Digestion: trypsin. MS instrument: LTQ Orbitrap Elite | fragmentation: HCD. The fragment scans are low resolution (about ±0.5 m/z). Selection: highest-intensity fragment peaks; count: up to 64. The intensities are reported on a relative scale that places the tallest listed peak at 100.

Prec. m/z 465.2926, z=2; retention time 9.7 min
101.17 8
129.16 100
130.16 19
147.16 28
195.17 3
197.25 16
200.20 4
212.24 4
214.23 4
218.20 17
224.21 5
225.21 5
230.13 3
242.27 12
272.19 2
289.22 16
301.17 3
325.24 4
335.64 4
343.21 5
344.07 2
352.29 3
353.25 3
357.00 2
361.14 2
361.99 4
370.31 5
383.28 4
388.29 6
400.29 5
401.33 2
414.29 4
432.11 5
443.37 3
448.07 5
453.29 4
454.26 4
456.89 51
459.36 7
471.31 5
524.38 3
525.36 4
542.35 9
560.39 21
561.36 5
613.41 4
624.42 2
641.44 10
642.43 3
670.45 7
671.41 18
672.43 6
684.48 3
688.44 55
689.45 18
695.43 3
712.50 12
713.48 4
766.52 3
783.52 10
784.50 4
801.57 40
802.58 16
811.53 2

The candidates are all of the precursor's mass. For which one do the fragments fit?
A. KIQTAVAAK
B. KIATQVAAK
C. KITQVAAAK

A, i.e. KIQTAVAAK.

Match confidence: very strong, 99%
Fragment matches: y1 = 147.16 | y2 = 218.20 | y3 = 289.22 | y4 = 388.29 | y5 = 459.36 | y6 = 560.39 | y7 = 688.44 | y8 = 801.57 | b2 = 242.27 | b3 = 370.31 | b4 = 471.31 | b5 = 542.35 | b6 = 641.44 | b7 = 712.50 | b8 = 783.52 | y1-H2O = 129.16 | y2-H2O = 200.20 | y7-H2O = 670.45 | y7-NH3 = 671.41 | b2-H2O = 224.21 | b2-NH3 = 225.21 | b3-H2O = 352.29 | b3-NH3 = 353.25 | b4-H2O = 453.29 | b4-NH3 = 454.26 | b5-H2O = 524.38 | b5-NH3 = 525.36 | b6-NH3 = 624.42 | b7-NH3 = 695.43 | b8-NH3 = 766.52 | a1 = 101.17 | a2 = 214.23 | a4 = 443.37 | a6 = 613.41 | a7 = 684.48 | y6 isotope = 561.36 | b6 isotope = 642.43 | y7-NH3 isotope = 672.43 | y7 isotope = 689.45 | b7 isotope = 713.48 | y8 isotope = 802.58